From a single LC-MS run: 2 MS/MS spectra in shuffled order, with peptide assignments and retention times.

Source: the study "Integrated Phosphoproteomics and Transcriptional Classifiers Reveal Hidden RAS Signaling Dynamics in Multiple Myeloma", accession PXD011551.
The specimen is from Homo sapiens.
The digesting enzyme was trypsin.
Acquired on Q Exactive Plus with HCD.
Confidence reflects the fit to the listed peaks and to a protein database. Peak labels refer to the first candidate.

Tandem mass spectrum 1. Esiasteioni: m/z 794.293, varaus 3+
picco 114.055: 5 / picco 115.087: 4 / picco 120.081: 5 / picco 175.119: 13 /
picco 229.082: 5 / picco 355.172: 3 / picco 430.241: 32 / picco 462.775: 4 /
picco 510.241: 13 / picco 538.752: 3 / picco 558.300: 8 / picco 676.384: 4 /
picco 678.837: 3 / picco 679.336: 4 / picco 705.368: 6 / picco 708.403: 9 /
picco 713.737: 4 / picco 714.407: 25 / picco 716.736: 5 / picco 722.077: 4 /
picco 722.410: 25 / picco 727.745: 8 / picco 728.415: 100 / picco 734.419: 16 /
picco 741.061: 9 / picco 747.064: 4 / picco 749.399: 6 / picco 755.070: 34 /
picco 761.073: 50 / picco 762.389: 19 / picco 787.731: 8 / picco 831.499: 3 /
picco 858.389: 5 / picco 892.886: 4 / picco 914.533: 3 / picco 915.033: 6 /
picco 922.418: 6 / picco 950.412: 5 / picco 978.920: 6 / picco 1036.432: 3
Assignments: 430.241: y4 | 762.389: y7 | 175.119: y1 | 510.241: y9++ | 558.300: y5 | 705.368: y6 | 922.418: y8 | 229.082: b2 | 114.055: b1 | 858.389: y18-H3PO4++ | 120.081: F immonium | 538.752: y10++
Rank 1: (+42.01)-ADGDS(+79.97)GS(+79.97)ERGGGGGPC(+57.02)GFQPASR (0.99)
Eluted at 142.8 min

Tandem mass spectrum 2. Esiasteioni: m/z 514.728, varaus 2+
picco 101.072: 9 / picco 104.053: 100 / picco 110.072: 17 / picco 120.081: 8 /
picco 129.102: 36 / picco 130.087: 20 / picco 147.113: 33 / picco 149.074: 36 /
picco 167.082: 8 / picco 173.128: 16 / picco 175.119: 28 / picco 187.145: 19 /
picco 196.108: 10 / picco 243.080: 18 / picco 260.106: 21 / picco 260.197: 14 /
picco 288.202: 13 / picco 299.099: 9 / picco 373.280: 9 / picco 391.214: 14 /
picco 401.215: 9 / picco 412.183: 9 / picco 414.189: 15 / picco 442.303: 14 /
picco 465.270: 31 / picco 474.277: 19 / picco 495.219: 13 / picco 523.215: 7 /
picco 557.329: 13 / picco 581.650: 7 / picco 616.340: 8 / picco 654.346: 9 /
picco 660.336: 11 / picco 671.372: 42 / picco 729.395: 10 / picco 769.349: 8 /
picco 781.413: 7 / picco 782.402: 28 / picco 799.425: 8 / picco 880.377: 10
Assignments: 104.053: M immonium | 671.372: y6-H3PO4 | 129.102: y1-H2O | 147.113: y1 | 260.106: b2 | 130.087: y1-NH3 | 243.080: b2-NH3 | 260.197: y2 | 442.303: y4-H3PO4 | 557.329: y5-H3PO4 | 880.377: y7-NH3 | 101.072: Q immonium | 373.280: y3 | 799.425: y7-H3PO4 | 769.349: y6
Rank 1: MQNDS(+79.97)ILK (0.99)
Eluted at 96.3 min